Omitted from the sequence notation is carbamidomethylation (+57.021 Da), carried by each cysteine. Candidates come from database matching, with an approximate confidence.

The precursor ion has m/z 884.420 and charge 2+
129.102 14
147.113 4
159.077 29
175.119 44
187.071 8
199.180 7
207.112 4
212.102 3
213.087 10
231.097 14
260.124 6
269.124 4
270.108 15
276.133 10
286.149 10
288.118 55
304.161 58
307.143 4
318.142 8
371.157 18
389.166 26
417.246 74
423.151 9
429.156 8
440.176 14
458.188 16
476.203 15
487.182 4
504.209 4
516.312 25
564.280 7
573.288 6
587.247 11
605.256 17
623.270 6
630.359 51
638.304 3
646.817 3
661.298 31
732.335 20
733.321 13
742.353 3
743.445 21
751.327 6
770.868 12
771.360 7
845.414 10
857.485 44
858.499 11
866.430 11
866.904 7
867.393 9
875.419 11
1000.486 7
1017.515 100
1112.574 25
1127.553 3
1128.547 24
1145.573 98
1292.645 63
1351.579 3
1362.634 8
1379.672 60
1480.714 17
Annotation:
m/z 175.119: y1 +R
m/z 304.161: y2 +E
m/z 417.246: y3 +I
m/z 516.312: y4 +V
m/z 630.359: y5 +N
m/z 743.445: y6 +L
m/z 857.485: y7 +N
m/z 1017.515: y8 +C
m/z 1145.573: y9 +Q
m/z 573.288: y9++
m/z 1292.645: y10 +F
m/z 646.817: y10++
m/z 1379.672: y11 +S
m/z 1480.714: y12 +T
m/z 159.077: b2 +TG
m/z 288.118: b3 +E
m/z 389.166: b4 +T
m/z 476.203: b5 +S
m/z 623.270: b6 +F
m/z 751.327: b7 +Q
m/z 1351.579: b12
m/z 286.149: y2-H2O
m/z 1000.486: y8-NH3
m/z 1127.553: y9-H2O
m/z 1128.547: y9-NH3
m/z 564.280: y9-H2O++
m/z 638.304: y10-NH3++
m/z 1362.634: y11-NH3
m/z 270.108: b3-H2O
m/z 371.157: b4-H2O
m/z 458.188: b5-H2O
m/z 605.256: b6-H2O
m/z 733.321: b7-H2O
m/z 260.124: a3
m/z 875.419: prec-H2O++
m/z 187.071: int. GE
m/z 213.087: int. ET-H2O
m/z 231.097: int. ET
m/z 276.133: int. FQ
Sequence: TGETSFQCNLNVIER [0.99]
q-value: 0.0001
Observed mass: 1766.825 Da
Residues whose order the peaks leave open: T1-G2

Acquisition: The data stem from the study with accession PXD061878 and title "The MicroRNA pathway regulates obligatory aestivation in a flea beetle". The biological source of the sample is Psylliodes chrysocephalus. Sample details: material: whole body, adult females (pool of 4). enzyme=trypsin. Peptides were fragmented with HCD and the spectra were recorded on Q Exactive.